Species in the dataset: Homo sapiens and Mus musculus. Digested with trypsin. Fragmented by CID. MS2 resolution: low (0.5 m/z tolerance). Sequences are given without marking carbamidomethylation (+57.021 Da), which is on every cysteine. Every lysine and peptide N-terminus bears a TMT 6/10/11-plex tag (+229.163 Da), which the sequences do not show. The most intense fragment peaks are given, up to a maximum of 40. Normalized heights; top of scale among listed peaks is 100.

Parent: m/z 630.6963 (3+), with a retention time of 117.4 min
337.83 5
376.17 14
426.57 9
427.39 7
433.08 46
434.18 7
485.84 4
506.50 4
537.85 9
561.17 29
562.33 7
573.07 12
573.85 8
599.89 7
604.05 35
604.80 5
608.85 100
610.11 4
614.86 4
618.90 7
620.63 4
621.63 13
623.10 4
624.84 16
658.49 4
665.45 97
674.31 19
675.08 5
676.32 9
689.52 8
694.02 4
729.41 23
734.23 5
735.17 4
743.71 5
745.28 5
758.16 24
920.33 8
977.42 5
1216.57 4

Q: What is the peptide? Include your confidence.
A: YIEVGEGPAALQGK - confident

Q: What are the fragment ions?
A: y1 376.17, y2 433.08, y3 561.17, y4 674.31, y5 745.28, y8++ 485.84, b4 734.23, b6 920.33, b7 977.42, b8++ 537.85, b9++ 573.07, b10 1216.57, b10++ 608.85, b11++ 665.45, b12++ 729.41, b13++ 758.16, b10-H2O++ 599.89, parent-H2O+++ 624.84, y2 isotope 434.18, y3 isotope 562.33

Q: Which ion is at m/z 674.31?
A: The peak at m/z 674.31 comes from y4, that is, the last 4 residues (LQGK), charge 1+.

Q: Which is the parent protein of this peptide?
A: Rho GTPase-activating protein 32 (ARHGAP32, A7KAX9, Homo sapiens), residues 621 to 634 (other genes whose proteins hold it: 1).

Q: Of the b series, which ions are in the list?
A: b4, b6, b7, b8, b9, b10, b11, b12 and b13.

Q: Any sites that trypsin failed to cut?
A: None present.